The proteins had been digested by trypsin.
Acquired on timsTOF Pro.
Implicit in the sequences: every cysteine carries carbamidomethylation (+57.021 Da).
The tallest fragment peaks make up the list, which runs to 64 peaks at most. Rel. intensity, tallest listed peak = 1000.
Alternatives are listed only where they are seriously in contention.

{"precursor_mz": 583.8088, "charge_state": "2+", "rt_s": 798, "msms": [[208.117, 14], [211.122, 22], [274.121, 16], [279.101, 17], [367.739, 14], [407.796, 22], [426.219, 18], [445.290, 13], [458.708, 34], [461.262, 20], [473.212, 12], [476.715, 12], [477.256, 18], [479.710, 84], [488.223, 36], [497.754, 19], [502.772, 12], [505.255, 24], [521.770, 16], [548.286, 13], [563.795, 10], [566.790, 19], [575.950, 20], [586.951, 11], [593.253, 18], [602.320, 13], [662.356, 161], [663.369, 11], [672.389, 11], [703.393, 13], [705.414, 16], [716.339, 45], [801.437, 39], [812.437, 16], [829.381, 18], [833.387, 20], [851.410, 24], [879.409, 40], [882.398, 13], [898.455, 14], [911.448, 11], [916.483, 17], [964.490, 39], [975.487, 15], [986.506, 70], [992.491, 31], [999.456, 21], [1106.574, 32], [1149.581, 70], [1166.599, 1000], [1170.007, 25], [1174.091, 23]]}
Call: YANRPGGYIR
Reliability: highly likely
Modified residues: none
Elemental formula: C52H79N17O14
Matched intensity: 67%
Bond coverage: 4 of 9
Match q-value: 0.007
Measured neutral mass: 1165.603 Da
Identified fragments:
m/z 477.256: a_4
m/z 488.223: b_4-NH3
m/z 505.255: b_4
m/z 548.286: y_5-NH3
m/z 662.356: y_6
m/z 716.339: b_7
m/z 801.437: y_7-NH3
m/z 851.410: a_8
m/z 879.409: b_8
m/z 964.490: a_9
m/z 975.487: b_9-NH3
m/z 986.506: y_9-NH3
m/z 992.491: b_9
m/z 1166.599: prec